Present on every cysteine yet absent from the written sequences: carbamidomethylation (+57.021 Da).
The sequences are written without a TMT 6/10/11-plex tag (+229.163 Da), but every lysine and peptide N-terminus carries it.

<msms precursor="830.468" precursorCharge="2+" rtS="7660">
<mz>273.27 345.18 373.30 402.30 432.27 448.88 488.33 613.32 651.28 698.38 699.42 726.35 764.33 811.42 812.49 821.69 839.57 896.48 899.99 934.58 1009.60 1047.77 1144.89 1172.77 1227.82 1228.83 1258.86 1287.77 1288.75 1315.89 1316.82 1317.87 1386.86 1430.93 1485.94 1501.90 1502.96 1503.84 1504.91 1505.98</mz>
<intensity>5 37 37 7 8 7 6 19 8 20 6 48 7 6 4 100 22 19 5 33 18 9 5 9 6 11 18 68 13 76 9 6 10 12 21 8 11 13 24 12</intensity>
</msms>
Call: DGPNIIGLYDVVR (confident, 99%)
Mods: only the fixed ones
Share of listed intensity explained: 67%
Cleavages seen: 11 of 12
Protein: non-specific serine/threonine protein kinase (PAPYR_4333, A0ABQ8UPF8)
Position in protein: 107-119
Matched peaks: {"y3": 373.30, "y4": 488.33, "y5": 651.28, "y6": 764.33, "y8": 934.58, "y9": 1047.77, "y11": 1258.86, "y12": 1315.89, "b1": 345.18, "b2": 402.30, "b4": 613.32, "b5": 726.35, "b6": 839.57, "b7": 896.48, "b8": 1009.60, "b9": 1172.77, "b10": 1287.77, "b11": 1386.86, "b12": 1485.94, "a5": 698.38, "b10 13C": 1288.75, "y12 13C": 1316.82}

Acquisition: Taxon: Paratrimastix pyriformis. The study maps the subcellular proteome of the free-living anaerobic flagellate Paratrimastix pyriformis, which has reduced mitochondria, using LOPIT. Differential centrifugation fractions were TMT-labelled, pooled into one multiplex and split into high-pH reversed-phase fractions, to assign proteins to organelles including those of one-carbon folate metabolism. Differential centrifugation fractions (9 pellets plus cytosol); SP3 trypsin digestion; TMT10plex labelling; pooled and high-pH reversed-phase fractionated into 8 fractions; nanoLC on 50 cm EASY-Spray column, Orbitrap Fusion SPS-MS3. Conditions of this sample: material: cells; tmt channels: differential centrifugation subcellular fractions (LOPIT). Digested with trypsin. The peptide ions were fragmented by CID; the mass spectrometer was Orbitrap Fusion. MS2 resolution: low (0.5 m/z tolerance).